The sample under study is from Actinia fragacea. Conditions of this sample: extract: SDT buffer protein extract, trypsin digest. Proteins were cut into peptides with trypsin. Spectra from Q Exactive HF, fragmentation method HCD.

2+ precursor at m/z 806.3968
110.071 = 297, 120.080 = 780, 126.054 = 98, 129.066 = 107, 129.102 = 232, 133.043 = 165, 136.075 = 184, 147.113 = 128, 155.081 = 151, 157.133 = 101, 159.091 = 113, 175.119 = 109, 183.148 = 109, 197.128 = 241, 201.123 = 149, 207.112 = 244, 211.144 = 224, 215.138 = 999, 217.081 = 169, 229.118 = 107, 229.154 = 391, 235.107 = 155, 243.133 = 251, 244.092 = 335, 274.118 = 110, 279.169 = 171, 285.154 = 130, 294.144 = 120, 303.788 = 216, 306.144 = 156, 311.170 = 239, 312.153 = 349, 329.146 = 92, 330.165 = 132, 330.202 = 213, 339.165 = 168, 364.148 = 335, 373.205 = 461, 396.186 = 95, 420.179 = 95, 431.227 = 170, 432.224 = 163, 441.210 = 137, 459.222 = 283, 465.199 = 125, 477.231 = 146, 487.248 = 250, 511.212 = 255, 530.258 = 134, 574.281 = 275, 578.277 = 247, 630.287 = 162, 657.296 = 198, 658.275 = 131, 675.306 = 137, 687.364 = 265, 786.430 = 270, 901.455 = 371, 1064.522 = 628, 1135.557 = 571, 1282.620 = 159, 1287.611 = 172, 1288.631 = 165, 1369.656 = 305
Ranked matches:
1. EISFAYDVLSNPEK, probability 0.99
Molecular formula: C73H110N16O25
Theoretical neutral mass: 1610.7828 Da
Error: -2.3 ppm
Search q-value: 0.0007
From protein: DnaJ homolog subfamily A member 2-like (LOC116301870, A0A6P8IJI2)
Precursor neutral mass: 1610.779 Da
Residues whose order the peaks leave open: E1-I2, P12-E13
Annotation: 120.080 immonium F; 129.102 y1-H2O; 136.075 immonium Y; 147.113 y1; 201.123 IS internal; 207.112 SF-CO internal; 215.138 a2; 235.107 SF internal; 243.133 b2; 306.144 SFA internal; 312.153 b3-H2O; 330.165 b3; 373.205 y3; 459.222 b4-H2O; 477.231 b4; 487.248 y4; 530.258 b5-H2O; 574.281 y5; 687.364 y6; 786.430 y7; 901.455 y8; 1064.522 y9; 1135.557 y10; 1282.620 y11; 1369.656 y12